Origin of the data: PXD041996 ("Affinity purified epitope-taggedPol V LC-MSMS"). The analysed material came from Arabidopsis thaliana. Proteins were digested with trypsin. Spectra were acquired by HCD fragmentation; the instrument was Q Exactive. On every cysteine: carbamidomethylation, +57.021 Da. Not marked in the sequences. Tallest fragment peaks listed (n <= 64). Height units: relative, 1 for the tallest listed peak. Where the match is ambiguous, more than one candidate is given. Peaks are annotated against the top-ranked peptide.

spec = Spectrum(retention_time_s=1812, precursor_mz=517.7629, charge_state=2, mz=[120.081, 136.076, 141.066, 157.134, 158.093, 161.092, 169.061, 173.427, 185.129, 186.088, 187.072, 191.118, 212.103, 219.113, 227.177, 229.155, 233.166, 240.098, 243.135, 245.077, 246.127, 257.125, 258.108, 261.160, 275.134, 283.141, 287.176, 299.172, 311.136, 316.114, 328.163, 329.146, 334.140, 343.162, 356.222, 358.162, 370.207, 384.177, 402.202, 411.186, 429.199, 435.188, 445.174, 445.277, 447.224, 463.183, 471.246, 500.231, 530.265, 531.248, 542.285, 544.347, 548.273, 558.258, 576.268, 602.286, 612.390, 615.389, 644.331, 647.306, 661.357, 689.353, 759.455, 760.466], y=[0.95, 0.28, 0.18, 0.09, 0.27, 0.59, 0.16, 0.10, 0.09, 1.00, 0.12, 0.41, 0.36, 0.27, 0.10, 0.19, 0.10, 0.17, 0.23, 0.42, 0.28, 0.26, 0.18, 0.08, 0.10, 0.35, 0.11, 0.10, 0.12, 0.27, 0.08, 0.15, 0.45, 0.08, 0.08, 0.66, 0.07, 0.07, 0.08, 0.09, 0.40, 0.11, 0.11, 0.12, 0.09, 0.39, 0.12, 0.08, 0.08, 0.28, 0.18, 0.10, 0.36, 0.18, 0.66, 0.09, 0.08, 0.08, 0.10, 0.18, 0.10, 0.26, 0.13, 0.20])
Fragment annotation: y2 +AA (161.092), y3 +N (275.134), b2 +FA (219.113), b3 +D (334.140), b4 +E (463.183), b5 +L (576.268), b6 +I (689.353), y3-H2O (257.125), y3-NH3 (258.108), y4-H2O (328.163), y4-NH3 (329.146), b4-H2O (445.174), b5-H2O (558.258), a2 (191.118), a4 (435.188), a5 (548.273), a6 (661.357), internal IAN (299.172), internal ADE (316.114), internal ELI (356.222), internal DEL (358.162), internal IANA (370.207), internal ADEL (429.199), internal DELI (471.246), Imm-F (120.081)
Top hit: FADELIANAA (99%)
PTMs: none
Monoisotopic mass: 1033.5080 Da
Precursor error: +3.1 ppm
Share of listed intensity explained: 52%
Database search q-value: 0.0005
Cleavage: one end was not made by the enzyme
Residues the ladder does not order: F1-A2